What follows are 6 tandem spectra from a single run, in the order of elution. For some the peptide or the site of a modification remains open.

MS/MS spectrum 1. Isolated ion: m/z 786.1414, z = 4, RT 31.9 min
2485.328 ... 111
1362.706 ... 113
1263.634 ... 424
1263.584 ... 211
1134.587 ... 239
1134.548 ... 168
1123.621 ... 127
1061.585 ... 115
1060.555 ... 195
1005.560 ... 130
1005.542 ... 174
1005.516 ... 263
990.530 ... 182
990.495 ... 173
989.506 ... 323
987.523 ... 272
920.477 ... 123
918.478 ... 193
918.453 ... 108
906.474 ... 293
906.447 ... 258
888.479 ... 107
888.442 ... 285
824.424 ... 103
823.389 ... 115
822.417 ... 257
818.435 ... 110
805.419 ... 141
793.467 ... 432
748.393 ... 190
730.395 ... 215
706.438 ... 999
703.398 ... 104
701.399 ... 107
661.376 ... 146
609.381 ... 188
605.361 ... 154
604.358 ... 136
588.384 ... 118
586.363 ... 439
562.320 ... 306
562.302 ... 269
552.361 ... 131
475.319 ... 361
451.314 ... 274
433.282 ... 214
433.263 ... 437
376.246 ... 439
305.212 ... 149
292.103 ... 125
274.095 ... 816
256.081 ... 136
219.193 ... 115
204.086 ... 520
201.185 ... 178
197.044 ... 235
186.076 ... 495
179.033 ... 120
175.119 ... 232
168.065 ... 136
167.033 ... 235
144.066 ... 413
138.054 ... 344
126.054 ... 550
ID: [iTRAQ8plex]-QEWGTVEEVSGSVSPGTK[iTRAQ8plex] and O-linked sugar of composition HexNAc1Hex1NeuAc1 (+656.228 Da), position not fixed by the fragments
Estimated probability: 0.90
Annotation:
2485.328 ... 111 "Y0"
1362.706 ... 113 "b9"
1263.634 ... 424 "b8"
1263.584 ... 211 "none"
1134.587 ... 239 "b7"
1134.548 ... 168 "none"
1123.621 ... 127 "y9"
1061.585 ... 115 "none"
1060.555 ... 195 "none"
1005.560 ... 130 "none"
1005.542 ... 174 "b6"
1005.516 ... 263 "none"
990.530 ... 182 "none"
990.495 ... 173 "none"
989.506 ... 323 "none"
987.523 ... 272 "b6-H2O"
920.477 ... 123 "none"
918.478 ... 193 "none"
918.453 ... 108 "none"
906.474 ... 293 "b5"
906.447 ... 258 "none"
888.479 ... 107 "none"
888.442 ... 285 "b5-H2O"
824.424 ... 103 "none"
823.389 ... 115 "none"
822.417 ... 257 "none"
818.435 ... 110 "none"
805.419 ... 141 "b4"
793.467 ... 432 "y5"
748.393 ... 190 "b3"
730.395 ... 215 "b3-H2O"
706.438 ... 999 "y4"
703.398 ... 104 "none"
701.399 ... 107 "none"
661.376 ... 146 "none"
609.381 ... 188 "y3"
605.361 ... 154 "none"
604.358 ... 136 "none"
588.384 ... 118 "none"
586.363 ... 439 "none"
562.320 ... 306 "b2"
562.302 ... 269 "none"
552.361 ... 131 "y2"
475.319 ... 361 "none"
451.314 ... 274 "y1"
433.282 ... 214 "none"
433.263 ... 437 "b1"
376.246 ... 439 "none"
305.212 ... 149 "cleaved tag"
292.103 ... 125 "NeuAc"
274.095 ... 816 "NeuAc-H2O"
256.081 ... 136 "none"
219.193 ... 115 "none"
204.086 ... 520 "HexNAc"
201.185 ... 178 "none"
197.044 ... 235 "none"
186.076 ... 495 "HexNAc-H2O"
179.033 ... 120 "none"
175.119 ... 232 "none"
168.065 ... 136 "HexNAc-2H2O"
167.033 ... 235 "none"
144.066 ... 413 "HexNAc fragment"
138.054 ... 344 "HexNAc fragment"
126.054 ... 550 "none"

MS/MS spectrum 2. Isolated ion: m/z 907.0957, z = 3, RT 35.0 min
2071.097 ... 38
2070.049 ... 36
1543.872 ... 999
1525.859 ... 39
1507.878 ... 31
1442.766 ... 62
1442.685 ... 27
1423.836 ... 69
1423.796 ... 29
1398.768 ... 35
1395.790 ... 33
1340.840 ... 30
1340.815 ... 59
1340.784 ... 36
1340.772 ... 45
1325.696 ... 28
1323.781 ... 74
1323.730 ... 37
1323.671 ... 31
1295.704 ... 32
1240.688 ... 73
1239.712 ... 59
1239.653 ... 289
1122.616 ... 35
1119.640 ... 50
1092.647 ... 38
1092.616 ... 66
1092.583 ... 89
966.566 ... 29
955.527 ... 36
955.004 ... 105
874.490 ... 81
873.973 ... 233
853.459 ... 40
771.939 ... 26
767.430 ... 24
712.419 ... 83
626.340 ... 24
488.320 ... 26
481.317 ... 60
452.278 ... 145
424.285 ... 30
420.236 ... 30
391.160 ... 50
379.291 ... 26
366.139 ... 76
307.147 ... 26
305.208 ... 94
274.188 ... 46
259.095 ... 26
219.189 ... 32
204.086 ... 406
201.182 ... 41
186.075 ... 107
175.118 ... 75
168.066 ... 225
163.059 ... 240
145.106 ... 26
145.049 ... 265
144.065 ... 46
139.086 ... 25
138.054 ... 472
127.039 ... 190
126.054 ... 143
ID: [iTRAQ8plex]-FSSLN[Glycan:HexNAc2Hex6]LTVR
Estimated probability: 0.90
Formula: C105[13C]7H187N18[15N]O57
Precursor mass error: +4.8 ppm
Order not shown by the fragments: L4-N5
Annotation:
2071.097 ... 38 "none"
2070.049 ... 36 "none"
1543.872 ... 999 "Y1"
1525.859 ... 39 "none"
1507.878 ... 31 "none"
1442.766 ... 62 "none"
1442.685 ... 27 "none"
1423.836 ... 69 "none"
1423.796 ... 29 "none"
1398.768 ... 35 "none"
1395.790 ... 33 "none"
1340.840 ... 30 "none"
1340.815 ... 59 "none"
1340.784 ... 36 "Y0"
1340.772 ... 45 "none"
1325.696 ... 28 "none"
1323.781 ... 74 "none"
1323.730 ... 37 "none"
1323.671 ... 31 "none"
1295.704 ... 32 "none"
1240.688 ... 73 "none"
1239.712 ... 59 "none"
1239.653 ... 289 "none"
1122.616 ... 35 "none"
1119.640 ... 50 "none"
1092.647 ... 38 "none"
1092.616 ... 66 "none"
1092.583 ... 89 "none"
966.566 ... 29 "b6"
955.527 ... 36 "none"
955.004 ... 105 "Y3++"
874.490 ... 81 "none"
873.973 ... 233 "Y2++"
853.459 ... 40 "b5"
771.939 ... 26 "none"
767.430 ... 24 "none"
712.419 ... 83 "none"
626.340 ... 24 "b3"
488.320 ... 26 "y4"
481.317 ... 60 "none"
452.278 ... 145 "b1"
424.285 ... 30 "a1"
420.236 ... 30 "none"
391.160 ... 50 "none"
379.291 ... 26 "none"
366.139 ... 76 "HexHexNAc"
307.147 ... 26 "none"
305.208 ... 94 "none"
274.188 ... 46 "y2"
259.095 ... 26 "none"
219.189 ... 32 "none"
204.086 ... 406 "HexNAc"
201.182 ... 41 "none"
186.075 ... 107 "HexNAc-H2O"
175.118 ... 75 "y1"
168.066 ... 225 "HexNAc-2H2O"
163.059 ... 240 "none"
145.106 ... 26 "none"
145.049 ... 265 "none"
144.065 ... 46 "HexNAc fragment"
139.086 ... 25 "none"
138.054 ... 472 "HexNAc fragment"
127.039 ... 190 "none"
126.054 ... 143 "none"

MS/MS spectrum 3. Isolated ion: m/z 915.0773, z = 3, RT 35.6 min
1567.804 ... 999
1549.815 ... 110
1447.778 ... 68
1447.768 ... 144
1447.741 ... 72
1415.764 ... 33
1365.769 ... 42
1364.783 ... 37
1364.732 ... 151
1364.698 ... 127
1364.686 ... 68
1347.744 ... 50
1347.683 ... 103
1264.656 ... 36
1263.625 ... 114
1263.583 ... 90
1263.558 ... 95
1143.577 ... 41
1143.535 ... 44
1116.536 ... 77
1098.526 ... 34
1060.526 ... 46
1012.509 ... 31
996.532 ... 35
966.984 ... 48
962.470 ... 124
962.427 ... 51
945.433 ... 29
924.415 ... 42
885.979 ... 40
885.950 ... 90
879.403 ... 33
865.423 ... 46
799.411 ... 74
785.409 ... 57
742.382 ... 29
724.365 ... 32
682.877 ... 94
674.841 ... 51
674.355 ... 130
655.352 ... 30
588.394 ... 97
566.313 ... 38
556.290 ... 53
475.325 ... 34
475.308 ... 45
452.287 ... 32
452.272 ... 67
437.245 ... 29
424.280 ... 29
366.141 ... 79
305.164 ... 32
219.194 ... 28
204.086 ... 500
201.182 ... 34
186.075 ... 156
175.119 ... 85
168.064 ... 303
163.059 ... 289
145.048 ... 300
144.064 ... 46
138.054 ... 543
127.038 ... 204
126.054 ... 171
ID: [iTRAQ8plex]-FN[Glycan:HexNAc2Hex6]GSVSFFR
Estimated probability: 0.90
Formula: C109[13C]7H179N18[15N]O56
Precursor mass error: +5.6 ppm
Order not shown by the fragments: S6-F8
Annotation:
1567.804 ... 999 "Y1"
1549.815 ... 110 "none"
1447.778 ... 68 "none"
1447.768 ... 144 "none"
1447.741 ... 72 "none"
1415.764 ... 33 "none"
1365.769 ... 42 "none"
1364.783 ... 37 "none"
1364.732 ... 151 "Y0"
1364.698 ... 127 "none"
1364.686 ... 68 "none"
1347.744 ... 50 "none"
1347.683 ... 103 "none"
1264.656 ... 36 "none"
1263.625 ... 114 "none"
1263.583 ... 90 "none"
1263.558 ... 95 "none"
1143.577 ... 41 "none"
1143.535 ... 44 "none"
1116.536 ... 77 "none"
1098.526 ... 34 "none"
1060.526 ... 46 "none"
1012.509 ... 31 "none"
996.532 ... 35 "none"
966.984 ... 48 "Y3++"
962.470 ... 124 "none"
962.427 ... 51 "none"
945.433 ... 29 "none"
924.415 ... 42 "none"
885.979 ... 40 "none"
885.950 ... 90 "Y2++"
879.403 ... 33 "none"
865.423 ... 46 "none"
799.411 ... 74 "y7"
785.409 ... 57 "none"
742.382 ... 29 "y6"
724.365 ... 32 "y6-H2O"
682.877 ... 94 "Y0++"
674.841 ... 51 "none"
674.355 ... 130 "none"
655.352 ... 30 "y5"
588.394 ... 97 "none"
566.313 ... 38 "b2"
556.290 ... 53 "y4"
475.325 ... 34 "none"
475.308 ... 45 "none"
452.287 ... 32 "b1"
452.272 ... 67 "none"
437.245 ... 29 "none"
424.280 ... 29 "a1"
366.141 ... 79 "HexHexNAc"
305.164 ... 32 "y2-NH3"
219.194 ... 28 "none"
204.086 ... 500 "HexNAc"
201.182 ... 34 "none"
186.075 ... 156 "HexNAc-H2O"
175.119 ... 85 "y1"
168.064 ... 303 "HexNAc-2H2O"
163.059 ... 289 "none"
145.048 ... 300 "none"
144.064 ... 46 "HexNAc fragment"
138.054 ... 543 "HexNAc fragment"
127.038 ... 204 "none"
126.054 ... 171 "none"

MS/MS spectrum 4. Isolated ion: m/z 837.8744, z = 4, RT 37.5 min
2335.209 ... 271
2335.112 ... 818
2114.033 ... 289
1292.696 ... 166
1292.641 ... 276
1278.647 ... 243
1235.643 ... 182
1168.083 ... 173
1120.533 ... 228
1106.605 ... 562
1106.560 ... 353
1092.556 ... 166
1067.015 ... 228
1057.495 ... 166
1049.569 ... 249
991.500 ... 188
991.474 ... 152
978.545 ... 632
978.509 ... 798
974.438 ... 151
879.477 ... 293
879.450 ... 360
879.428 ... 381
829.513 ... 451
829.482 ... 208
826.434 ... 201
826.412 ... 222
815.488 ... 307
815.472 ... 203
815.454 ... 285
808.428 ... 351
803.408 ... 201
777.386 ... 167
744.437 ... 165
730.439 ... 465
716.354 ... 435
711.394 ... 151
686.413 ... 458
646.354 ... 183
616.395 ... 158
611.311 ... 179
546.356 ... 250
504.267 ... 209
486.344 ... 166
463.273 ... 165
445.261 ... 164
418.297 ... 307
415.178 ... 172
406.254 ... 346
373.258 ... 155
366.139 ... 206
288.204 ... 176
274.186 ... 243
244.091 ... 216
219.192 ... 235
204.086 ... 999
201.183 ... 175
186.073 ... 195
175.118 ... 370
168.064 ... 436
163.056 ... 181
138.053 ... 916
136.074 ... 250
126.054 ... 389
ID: no confident match

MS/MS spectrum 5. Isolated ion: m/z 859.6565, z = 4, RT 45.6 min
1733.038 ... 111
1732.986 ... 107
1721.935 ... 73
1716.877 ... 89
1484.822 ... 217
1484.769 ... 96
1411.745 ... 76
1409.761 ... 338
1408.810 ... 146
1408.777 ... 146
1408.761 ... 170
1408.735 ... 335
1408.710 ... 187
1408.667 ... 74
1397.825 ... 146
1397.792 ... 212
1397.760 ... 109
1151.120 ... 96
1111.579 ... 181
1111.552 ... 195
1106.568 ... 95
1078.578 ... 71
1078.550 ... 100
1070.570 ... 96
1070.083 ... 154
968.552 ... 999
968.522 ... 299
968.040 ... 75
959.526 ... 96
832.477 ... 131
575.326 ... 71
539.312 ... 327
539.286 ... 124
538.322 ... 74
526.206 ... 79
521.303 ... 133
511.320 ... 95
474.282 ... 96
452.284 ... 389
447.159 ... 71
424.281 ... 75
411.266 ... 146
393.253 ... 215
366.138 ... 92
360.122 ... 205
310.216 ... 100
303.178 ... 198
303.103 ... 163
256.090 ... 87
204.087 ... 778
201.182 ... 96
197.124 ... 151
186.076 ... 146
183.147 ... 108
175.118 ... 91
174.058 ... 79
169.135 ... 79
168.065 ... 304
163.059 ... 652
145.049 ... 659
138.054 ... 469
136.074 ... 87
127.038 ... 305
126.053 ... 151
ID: [iTRAQ8plex]-FSPPVIN[Glycan:HexNAc2Hex8]VTWLR
Estimated probability: 0.90
Formula: C140[13C]7H235N22[15N]O69
Precursor mass error: +5.1 ppm
Order not shown by the fragments: P3-V5, I6-V8, W10-L11
Annotation:
1733.038 ... 111 "none"
1732.986 ... 107 "Y0"
1721.935 ... 73 "none"
1716.877 ... 89 "none"
1484.822 ... 217 "none"
1484.769 ... 96 "none"
1411.745 ... 76 "none"
1409.761 ... 338 "none"
1408.810 ... 146 "none"
1408.777 ... 146 "none"
1408.761 ... 170 "none"
1408.735 ... 335 "none"
1408.710 ... 187 "none"
1408.667 ... 74 "none"
1397.825 ... 146 "none"
1397.792 ... 212 "none"
1397.760 ... 109 "none"
1151.120 ... 96 "Y3++"
1111.579 ... 181 "none"
1111.552 ... 195 "none"
1106.568 ... 95 "none"
1078.578 ... 71 "none"
1078.550 ... 100 "none"
1070.570 ... 96 "none"
1070.083 ... 154 "Y2++"
968.552 ... 999 "Y1++"
968.522 ... 299 "none"
968.040 ... 75 "none"
959.526 ... 96 "none"
832.477 ... 131 "b5"
575.326 ... 71 "y4"
539.312 ... 327 "b2"
539.286 ... 124 "none"
538.322 ... 74 "none"
526.206 ... 79 "none"
521.303 ... 133 "b2-H2O"
511.320 ... 95 "a2"
474.282 ... 96 "y3"
452.284 ... 389 "b1"
447.159 ... 71 "none"
424.281 ... 75 "a1"
411.266 ... 146 "none"
393.253 ... 215 "none"
366.138 ... 92 "HexHexNAc"
360.122 ... 205 "none"
310.216 ... 100 "none"
303.178 ... 198 "none"
303.103 ... 163 "none"
256.090 ... 87 "none"
204.087 ... 778 "HexNAc"
201.182 ... 96 "none"
197.124 ... 151 "none"
186.076 ... 146 "HexNAc-H2O"
183.147 ... 108 "none"
175.118 ... 91 "y1"
174.058 ... 79 "none"
169.135 ... 79 "none"
168.065 ... 304 "HexNAc-2H2O"
163.059 ... 652 "none"
145.049 ... 659 "none"
138.054 ... 469 "HexNAc fragment"
136.074 ... 87 "none"
127.038 ... 305 "none"
126.053 ... 151 "none"

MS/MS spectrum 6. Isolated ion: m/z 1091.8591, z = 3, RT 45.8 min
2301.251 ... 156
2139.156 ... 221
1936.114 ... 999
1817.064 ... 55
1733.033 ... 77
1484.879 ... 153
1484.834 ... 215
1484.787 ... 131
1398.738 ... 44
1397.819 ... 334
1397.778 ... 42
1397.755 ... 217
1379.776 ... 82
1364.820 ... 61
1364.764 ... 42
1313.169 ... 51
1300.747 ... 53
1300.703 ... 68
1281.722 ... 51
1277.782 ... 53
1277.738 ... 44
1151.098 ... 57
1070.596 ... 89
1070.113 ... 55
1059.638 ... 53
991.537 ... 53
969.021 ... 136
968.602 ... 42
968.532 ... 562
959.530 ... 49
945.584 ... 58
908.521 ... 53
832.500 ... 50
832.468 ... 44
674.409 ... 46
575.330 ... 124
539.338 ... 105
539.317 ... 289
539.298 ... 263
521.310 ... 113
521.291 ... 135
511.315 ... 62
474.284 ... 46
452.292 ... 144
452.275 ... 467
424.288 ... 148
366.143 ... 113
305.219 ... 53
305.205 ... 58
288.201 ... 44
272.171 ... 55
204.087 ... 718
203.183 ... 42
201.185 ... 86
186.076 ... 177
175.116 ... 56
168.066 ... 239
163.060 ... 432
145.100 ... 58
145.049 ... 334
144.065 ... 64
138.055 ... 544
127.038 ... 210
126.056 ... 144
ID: [iTRAQ8plex]-FSPPVINVTWLR carrying about 1541 Da of N-glycan of unsettled composition
Estimated probability: 0.90
Annotation:
2301.251 ... 156 "Y3"
2139.156 ... 221 "Y2"
1936.114 ... 999 "Y1"
1817.064 ... 55 "none"
1733.033 ... 77 "Y0"
1484.879 ... 153 "none"
1484.834 ... 215 "none"
1484.787 ... 131 "none"
1398.738 ... 44 "none"
1397.819 ... 334 "none"
1397.778 ... 42 "none"
1397.755 ... 217 "none"
1379.776 ... 82 "none"
1364.820 ... 61 "none"
1364.764 ... 42 "none"
1313.169 ... 51 "Y5++"
1300.747 ... 53 "none"
1300.703 ... 68 "none"
1281.722 ... 51 "y11"
1277.782 ... 53 "none"
1277.738 ... 44 "none"
1151.098 ... 57 "Y3++"
1070.596 ... 89 "none"
1070.113 ... 55 "none"
1059.638 ... 53 "none"
991.537 ... 53 "none"
969.021 ... 136 "none"
968.602 ... 42 "none"
968.532 ... 562 "Y1++"
959.530 ... 49 "none"
945.584 ... 58 "b6"
908.521 ... 53 "none"
832.500 ... 50 "b5"
832.468 ... 44 "none"
674.409 ... 46 "y5"
575.330 ... 124 "y4"
539.338 ... 105 "none"
539.317 ... 289 "b2"
539.298 ... 263 "none"
521.310 ... 113 "b2-H2O"
521.291 ... 135 "none"
511.315 ... 62 "a2"
474.284 ... 46 "y3"
452.292 ... 144 "none"
452.275 ... 467 "b1"
424.288 ... 148 "a1"
366.143 ... 113 "HexHexNAc"
305.219 ... 53 "none"
305.205 ... 58 "none"
288.201 ... 44 "y2"
272.171 ... 55 "none"
204.087 ... 718 "HexNAc"
203.183 ... 42 "none"
201.185 ... 86 "none"
186.076 ... 177 "HexNAc-H2O"
175.116 ... 56 "y1"
168.066 ... 239 "HexNAc-2H2O"
163.060 ... 432 "none"
145.100 ... 58 "none"
145.049 ... 334 "none"
144.065 ... 64 "HexNAc fragment"
138.055 ... 544 "HexNAc fragment"
127.038 ... 210 "none"
126.056 ... 144 "none"

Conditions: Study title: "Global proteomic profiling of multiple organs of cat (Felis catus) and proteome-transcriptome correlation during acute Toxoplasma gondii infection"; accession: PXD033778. Taxonomy: Felis catus. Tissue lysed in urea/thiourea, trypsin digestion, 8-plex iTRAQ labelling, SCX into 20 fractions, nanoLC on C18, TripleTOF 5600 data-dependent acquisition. Conditions of this sample: time: 7 days post-infection. Proteins were proteolysed with trypsin. The peptides were measured on TripleTOF 5600.